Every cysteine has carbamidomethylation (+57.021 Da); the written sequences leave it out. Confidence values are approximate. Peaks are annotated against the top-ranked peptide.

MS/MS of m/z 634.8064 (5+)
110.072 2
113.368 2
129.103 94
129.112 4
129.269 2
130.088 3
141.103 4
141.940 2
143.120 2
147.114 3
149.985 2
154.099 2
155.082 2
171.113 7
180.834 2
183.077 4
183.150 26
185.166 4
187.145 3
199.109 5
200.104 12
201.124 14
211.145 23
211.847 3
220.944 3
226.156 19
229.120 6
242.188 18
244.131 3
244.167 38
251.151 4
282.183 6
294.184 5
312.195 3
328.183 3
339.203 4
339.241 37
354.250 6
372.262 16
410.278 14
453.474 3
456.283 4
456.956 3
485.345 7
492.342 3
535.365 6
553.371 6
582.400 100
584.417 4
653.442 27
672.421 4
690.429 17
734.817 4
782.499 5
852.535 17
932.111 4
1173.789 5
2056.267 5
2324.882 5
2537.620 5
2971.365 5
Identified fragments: y1+ (147.114), y2+ (244.167), y3+ (372.262), y4+ (485.345), y5+ (582.400), y6+ (653.442), y8+ (852.535), y19+++ (672.421), b2+ (199.109), b3+ (312.195), b5+ (553.371), b6+ (690.429), b17++ (932.111), y1-H2O+ (129.103), y1-NH3+ (130.088), y2-H2O+ (226.156), y3-H2O+ (354.250), b3-H2O+ (294.184), b5-H2O+ (535.365), a2+ (171.113), int PL-CO (183.150), int AQ (200.104), int DL-CO (201.124), int PL (211.145), int DL (229.120), int LK (242.188), int KD (244.131), int IH (251.151), int PLA (282.183), int PLK (339.241), int APLK (410.278), int IVKD (456.283), imm H (110.072)
ID: TPLKIHPLVRLPLATIVKDLVAQAPLKPK
Confidence in the match: 0.90
Close rivals: none close
Modifications: none
Chemical formula: C150H261N39O35
Calculated mass: 3168.9842 Da
Matched intensity: 86%
From protein: Metastasis-associated protein MTA2 (MTA2, O94776)
Organism: Homo sapiens
Observed mass: 3168.996 Da

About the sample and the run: Biological source: Homo sapiens. Proteins were subjected to digestion with trypsin. Fragmentation used: HCD.